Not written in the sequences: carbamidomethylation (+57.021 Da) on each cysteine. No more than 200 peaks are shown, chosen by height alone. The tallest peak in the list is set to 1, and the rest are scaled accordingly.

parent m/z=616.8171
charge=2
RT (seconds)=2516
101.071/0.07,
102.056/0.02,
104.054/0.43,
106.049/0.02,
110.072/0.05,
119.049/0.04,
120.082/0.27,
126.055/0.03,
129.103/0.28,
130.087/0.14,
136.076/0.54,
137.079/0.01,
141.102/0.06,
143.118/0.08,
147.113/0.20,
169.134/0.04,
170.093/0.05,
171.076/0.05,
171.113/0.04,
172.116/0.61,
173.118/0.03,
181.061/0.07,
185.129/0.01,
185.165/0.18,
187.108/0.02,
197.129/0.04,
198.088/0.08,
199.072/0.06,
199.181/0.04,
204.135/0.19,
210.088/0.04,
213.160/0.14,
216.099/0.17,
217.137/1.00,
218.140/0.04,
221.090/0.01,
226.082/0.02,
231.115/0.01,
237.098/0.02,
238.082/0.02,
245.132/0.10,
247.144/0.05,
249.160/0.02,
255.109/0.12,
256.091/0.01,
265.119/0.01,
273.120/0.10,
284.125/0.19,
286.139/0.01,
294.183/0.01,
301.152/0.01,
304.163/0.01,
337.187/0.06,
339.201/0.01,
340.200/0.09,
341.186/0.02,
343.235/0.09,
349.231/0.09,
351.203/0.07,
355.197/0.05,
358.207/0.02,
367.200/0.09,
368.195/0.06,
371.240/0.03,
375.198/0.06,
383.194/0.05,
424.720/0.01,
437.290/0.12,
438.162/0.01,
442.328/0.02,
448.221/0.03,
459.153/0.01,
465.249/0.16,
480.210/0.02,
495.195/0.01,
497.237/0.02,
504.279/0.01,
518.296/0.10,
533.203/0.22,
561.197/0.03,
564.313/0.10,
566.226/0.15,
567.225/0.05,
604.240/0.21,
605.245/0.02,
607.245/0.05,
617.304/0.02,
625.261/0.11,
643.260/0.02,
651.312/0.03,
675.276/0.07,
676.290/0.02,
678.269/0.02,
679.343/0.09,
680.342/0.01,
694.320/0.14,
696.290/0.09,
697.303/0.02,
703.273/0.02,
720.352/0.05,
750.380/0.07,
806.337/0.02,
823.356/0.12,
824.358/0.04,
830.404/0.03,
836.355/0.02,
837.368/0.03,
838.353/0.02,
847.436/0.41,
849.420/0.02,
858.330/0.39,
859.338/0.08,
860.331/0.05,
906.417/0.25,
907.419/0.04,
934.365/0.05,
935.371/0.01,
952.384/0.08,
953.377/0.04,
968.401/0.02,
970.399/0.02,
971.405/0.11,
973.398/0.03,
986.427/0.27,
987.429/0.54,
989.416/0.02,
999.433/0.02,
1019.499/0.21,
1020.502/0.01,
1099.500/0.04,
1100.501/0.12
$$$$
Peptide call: QSGLPADVNGFK
Match confidence: 0.98
Calculated monoisotopic mass: 1231.6197 Da; Explained intensity: 24%; Backbone bonds with an ion: 10 of 11; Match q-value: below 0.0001; Residues whose order the peaks leave open: Q1-S2
Fragment ions: a1 101.071, imm F 120.082, y1-H2O 129.103, y1-NH3 130.087, y1 147.113, b2-H2O 198.088, b2-NH3 199.072, b2 216.099, b3-H2O 255.109, b3-NH3 256.091, b3 273.120, internal PAD 284.125, internal ADV 286.139, y2 294.183, internal GLPA 339.201, y3 351.203, internal SGLP 355.197, b4-H2O 368.195, internal PADV 383.194, y4-NH3 448.221, y4 465.249, internal PADVN 497.237, y5 564.313, b7-H2O 651.312, y6 679.343, y6 iso1 680.342, y7 750.380, y8-NH3 830.404, y8 847.436
Apparently also in the isolation window: VLIGESDTLER (2+, m/z 616.33): b2 213.160, y2 304.163, y4 518.296, y6 720.352, y8 906.417, y9 1019.499

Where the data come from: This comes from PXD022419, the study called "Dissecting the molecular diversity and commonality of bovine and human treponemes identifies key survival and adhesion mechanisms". Conditions of this sample: material: cell pellet. Enzyme: trypsin. Spectra were acquired on Q Exactive.